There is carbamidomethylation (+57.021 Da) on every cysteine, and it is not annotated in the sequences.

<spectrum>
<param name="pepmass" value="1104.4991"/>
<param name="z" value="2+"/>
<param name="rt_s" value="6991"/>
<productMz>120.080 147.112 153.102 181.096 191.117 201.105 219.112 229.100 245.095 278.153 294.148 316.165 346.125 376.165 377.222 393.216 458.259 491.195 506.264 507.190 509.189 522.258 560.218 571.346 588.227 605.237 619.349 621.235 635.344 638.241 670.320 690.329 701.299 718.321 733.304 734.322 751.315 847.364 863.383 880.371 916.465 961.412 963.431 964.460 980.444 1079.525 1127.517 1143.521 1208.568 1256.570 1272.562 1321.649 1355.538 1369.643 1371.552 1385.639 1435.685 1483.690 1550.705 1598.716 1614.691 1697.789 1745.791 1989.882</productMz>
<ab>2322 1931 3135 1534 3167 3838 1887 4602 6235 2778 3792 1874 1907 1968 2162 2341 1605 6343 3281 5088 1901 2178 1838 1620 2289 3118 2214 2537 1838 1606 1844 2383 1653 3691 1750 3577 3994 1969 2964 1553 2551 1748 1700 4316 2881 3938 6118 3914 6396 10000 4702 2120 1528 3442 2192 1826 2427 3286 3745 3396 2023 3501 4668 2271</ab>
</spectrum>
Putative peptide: AFPM(+15.99)FDNIEYTEDIEVMK [99%]
Modified residues: oxidation on M4; Elemental formula: C99H146N20O33S2; Monoisotopic mass: 2206.9803 Da; Precursor mass error: +1.5 ppm; Share of listed intensity explained: 40%; Bonds covered: 14 of 17; Protein's organism: Staphylococcus aureus; Order taken from the database: A1-F2, T11-D13
Fragment matches: 120.080 [immonium F], 147.112 [y1], 191.117 [a2], 201.105 [b2-H2O], 219.112 [b2], 278.153 [y2], 316.165 [b3], 346.125 [internal-TED], 377.222 [y3], 506.264 [y4], 507.190 [internal-PM(+15.99)FD], 509.189 [internal-YTED], 619.349 [y5], 621.235 [internal-PM(+15.99)FDN], 734.322 [internal-PM(+15.99)FDNI], 964.460 [y8], 1127.517 [y9], 1256.570 [y10], 1369.643 [y11], 1483.690 [y12], 1598.716 [y13], 1745.791 [y14], 1989.882 [y16]

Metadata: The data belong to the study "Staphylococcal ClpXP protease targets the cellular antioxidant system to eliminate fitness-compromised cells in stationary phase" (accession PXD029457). The sample is from Staphylococcus aureus. For digestion, trypsin was used. The instrument in this experiment was Orbitrap Fusion Lumos.